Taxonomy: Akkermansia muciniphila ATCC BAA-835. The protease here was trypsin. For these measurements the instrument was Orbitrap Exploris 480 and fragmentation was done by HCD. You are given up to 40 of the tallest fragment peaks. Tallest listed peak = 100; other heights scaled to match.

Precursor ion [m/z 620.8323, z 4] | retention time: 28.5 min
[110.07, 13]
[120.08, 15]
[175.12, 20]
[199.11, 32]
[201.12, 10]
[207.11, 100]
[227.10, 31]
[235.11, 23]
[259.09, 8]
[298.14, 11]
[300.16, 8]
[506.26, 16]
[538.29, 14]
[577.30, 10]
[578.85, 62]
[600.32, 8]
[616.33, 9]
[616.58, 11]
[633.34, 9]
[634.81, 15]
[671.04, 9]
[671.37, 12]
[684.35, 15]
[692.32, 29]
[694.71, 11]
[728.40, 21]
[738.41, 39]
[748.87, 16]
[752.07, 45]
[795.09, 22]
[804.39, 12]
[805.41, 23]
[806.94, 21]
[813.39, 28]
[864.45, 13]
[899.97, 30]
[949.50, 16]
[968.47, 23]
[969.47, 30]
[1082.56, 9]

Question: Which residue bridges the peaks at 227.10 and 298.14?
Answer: Gap 71.04: alanine (A), residue mass 71.04.

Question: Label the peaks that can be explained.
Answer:
175.12 y1
578.85 y10^2
738.41 y13^2
806.94 y14^2
538.29 y14^3
864.45 y15^2
899.97 y16^2
600.32 y16^3
949.50 y17^2
633.34 y17^3
671.04 y18^3
694.71 y19^3
728.40 y20^3
752.07 y21^3
795.09 y22^3
227.10 b2
298.14 b3
199.11 a2
616.33 p-18^4
616.58 p-17^4
110.07 imm H
120.08 imm F
671.37 y18^3 iso1

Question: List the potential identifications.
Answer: PEATALVADHGFDPVYGARPLKR, 0.99